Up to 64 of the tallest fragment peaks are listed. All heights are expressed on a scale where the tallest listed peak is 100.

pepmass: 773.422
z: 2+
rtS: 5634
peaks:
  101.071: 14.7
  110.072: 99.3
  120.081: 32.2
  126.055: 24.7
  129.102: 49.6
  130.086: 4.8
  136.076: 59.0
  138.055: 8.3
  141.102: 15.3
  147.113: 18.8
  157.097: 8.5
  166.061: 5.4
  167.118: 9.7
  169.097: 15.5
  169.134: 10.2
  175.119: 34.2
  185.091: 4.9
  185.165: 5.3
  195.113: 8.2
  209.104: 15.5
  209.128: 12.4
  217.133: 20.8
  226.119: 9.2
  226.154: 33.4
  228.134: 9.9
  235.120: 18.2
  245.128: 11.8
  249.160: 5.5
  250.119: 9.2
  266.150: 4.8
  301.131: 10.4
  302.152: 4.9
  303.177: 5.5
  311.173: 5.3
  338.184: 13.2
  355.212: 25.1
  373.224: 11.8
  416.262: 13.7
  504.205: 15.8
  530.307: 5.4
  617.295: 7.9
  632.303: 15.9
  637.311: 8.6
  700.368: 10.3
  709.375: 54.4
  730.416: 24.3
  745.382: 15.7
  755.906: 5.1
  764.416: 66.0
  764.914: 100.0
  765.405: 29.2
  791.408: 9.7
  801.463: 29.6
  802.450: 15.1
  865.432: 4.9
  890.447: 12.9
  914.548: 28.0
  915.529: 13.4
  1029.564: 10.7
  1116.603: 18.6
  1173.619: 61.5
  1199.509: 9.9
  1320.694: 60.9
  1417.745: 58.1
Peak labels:
175.119 y1 +R
303.177 y2 +Q
416.262 y3 +I
530.307 y4 +N
730.416 y6 +SL
801.463 y7 +A
914.548 y8 +L
1029.564 y9 +D
1116.603 y10 +S
1173.619 y11 +G
1320.694 y12 +F
1417.745 y13 +P
709.375 y13++
226.154 b2 +KP
373.224 b3 +F
632.303 b6 +GSD
745.382 b7 +L
700.368 y13-H2O++
209.128 b2-NH3
355.212 b3-H2O
764.416 parent-H2O++
764.914 parent-NH3++
217.133 PF-CO internal
228.134 LN internal
245.128 PF internal
302.152 PFG internal
617.295 PFGSDL internal
101.071 immonium Q
120.081 immonium F
Candidate sequences:
1. KPFGSDLASLNIQR | 50%
2. KPFGSDLASINIQR | 50%
Precursor neutral mass: 1544.829 Da

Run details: The sample was obtained from Aedes aegypti aegypti. Sample conditions: material: eggshell from mature ovarian follicles; extract: 6 M guanidine hydrochloride extraction, gel band; time: 4 days after blood meal. Proteolysis: trypsin. Source instrument: Q Exactive Plus.